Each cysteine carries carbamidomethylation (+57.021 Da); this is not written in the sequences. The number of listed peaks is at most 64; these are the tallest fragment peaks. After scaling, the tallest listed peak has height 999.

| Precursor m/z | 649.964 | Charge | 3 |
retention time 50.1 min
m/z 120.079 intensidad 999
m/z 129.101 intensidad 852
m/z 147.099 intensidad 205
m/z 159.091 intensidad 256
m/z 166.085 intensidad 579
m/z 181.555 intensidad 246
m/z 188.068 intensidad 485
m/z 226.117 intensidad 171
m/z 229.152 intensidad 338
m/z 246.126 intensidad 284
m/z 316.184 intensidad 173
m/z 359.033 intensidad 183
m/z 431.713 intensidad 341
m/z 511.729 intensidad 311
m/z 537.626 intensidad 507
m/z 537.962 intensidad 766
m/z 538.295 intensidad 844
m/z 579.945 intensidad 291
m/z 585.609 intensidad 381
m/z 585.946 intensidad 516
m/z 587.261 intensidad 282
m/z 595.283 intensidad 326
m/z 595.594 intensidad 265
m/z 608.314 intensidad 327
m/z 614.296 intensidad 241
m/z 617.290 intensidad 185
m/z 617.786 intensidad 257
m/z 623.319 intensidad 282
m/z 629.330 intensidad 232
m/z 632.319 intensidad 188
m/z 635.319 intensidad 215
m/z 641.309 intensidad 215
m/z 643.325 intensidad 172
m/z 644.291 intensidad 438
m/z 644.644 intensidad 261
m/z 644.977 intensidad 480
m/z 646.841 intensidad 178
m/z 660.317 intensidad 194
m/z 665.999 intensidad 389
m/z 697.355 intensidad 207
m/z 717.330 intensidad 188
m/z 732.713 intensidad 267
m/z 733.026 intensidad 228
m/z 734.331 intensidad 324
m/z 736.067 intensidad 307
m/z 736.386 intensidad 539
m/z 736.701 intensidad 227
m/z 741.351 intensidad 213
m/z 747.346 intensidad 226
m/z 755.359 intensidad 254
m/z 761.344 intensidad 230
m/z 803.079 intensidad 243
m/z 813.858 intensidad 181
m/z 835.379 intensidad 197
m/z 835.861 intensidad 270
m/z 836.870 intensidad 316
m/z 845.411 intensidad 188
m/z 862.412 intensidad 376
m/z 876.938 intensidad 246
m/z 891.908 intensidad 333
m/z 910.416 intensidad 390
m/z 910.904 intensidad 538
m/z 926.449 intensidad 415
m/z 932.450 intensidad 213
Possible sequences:
  KFGRNGSDCPDKFCLF: good, 90%
Intensity explained: 24%
Backbone bonds with an ion: 7 of 15
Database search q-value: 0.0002
Protein: Lactotransferrin (LTF, P02788)
Position in protein: 638-653
Measured neutral mass: 1946.870 Da
Residues whose order the peaks leave open: G3-D8, P10-F13
Ions assigned:
166.085,y1
926.449,y7
836.870,y14^2+
910.416,y15^2+
862.412,b8
431.713,b8^2+
511.729,b9^2+
755.359,b13^2+
835.379,b14^2+
891.908,b15^2+
643.325,b6-NH3
644.291,precursor-NH3^3+
120.079,Imm-F

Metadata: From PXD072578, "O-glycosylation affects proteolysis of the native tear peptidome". This sample is of Homo sapiens origin. Protease treatment was omitted before the peptides were measured. Setup: Orbitrap Eclipse, HCD.